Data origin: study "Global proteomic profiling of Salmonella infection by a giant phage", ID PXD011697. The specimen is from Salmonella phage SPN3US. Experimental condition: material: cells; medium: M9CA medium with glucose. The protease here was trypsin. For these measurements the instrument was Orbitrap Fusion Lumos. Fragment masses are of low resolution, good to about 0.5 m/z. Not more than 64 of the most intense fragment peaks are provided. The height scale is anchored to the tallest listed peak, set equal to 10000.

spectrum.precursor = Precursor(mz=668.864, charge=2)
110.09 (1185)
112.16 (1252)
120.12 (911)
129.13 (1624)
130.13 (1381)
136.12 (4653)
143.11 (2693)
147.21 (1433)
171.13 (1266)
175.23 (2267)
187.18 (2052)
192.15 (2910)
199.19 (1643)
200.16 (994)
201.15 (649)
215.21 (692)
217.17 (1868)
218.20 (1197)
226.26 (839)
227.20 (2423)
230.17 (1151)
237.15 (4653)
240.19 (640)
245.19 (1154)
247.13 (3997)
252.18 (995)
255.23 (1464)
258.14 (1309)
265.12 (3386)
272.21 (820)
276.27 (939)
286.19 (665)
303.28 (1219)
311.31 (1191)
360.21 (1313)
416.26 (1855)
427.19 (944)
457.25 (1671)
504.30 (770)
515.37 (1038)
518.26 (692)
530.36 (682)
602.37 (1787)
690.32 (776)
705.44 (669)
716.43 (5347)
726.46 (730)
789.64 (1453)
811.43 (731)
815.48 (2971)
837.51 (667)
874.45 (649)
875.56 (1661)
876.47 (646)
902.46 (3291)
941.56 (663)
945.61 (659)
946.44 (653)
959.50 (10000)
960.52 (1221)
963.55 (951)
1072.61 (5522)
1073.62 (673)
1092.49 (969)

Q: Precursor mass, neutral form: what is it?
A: The expression (m/z − 1.00728) × 2 evaluates to 1335.713 Da.

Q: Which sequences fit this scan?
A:
* YTLGSVNSVIQR	firm

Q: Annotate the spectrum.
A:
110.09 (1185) none
112.16 (1252) none
120.12 (911) none
129.13 (1624) none
130.13 (1381) none
136.12 (4653) none
143.11 (2693) none
147.21 (1433) none
171.13 (1266) none
175.23 (2267) y1
187.18 (2052) none
192.15 (2910) none
199.19 (1643) none
200.16 (994) none
201.15 (649) none
215.21 (692) none
217.17 (1868) none
218.20 (1197) none
226.26 (839) none
227.20 (2423) none
230.17 (1151) none
237.15 (4653) a2
240.19 (640) none
245.19 (1154) none
247.13 (3997) b2-H2O
252.18 (995) none
255.23 (1464) none
258.14 (1309) none
265.12 (3386) b2
272.21 (820) none
276.27 (939) none
286.19 (665) y2-NH3
303.28 (1219) y2
311.31 (1191) none
360.21 (1313) b3-H2O
416.26 (1855) y3
427.19 (944) none
457.25 (1671) none
504.30 (770) b5-H2O
515.37 (1038) y4
518.26 (692) none
530.36 (682) none
602.37 (1787) y5
690.32 (776) none
705.44 (669) none
716.43 (5347) y6
726.46 (730) none
789.64 (1453) none
811.43 (731) none
815.48 (2971) y7
837.51 (667) none
874.45 (649) none
875.56 (1661) none
876.47 (646) none
902.46 (3291) y8
941.56 (663) y9-H2O
945.61 (659) none
946.44 (653) none
959.50 (10000) y9
960.52 (1221) y9 iso1
963.55 (951) none
1072.61 (5522) y10
1073.62 (673) y10 iso1
1092.49 (969) none

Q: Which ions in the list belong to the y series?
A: y1, y2, y3, y4, y5, y6, y7, y8, y9 and y10.

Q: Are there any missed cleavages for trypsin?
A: No.

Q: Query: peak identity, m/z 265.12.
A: The peak at m/z 265.12 is the ion b2, which here means the first 2 residues (YT), charge 1+.

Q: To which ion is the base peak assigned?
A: The peak at m/z 959.50 belongs to y9, i.e. the last 9 residues (GSVNSVIQR), charge 1+.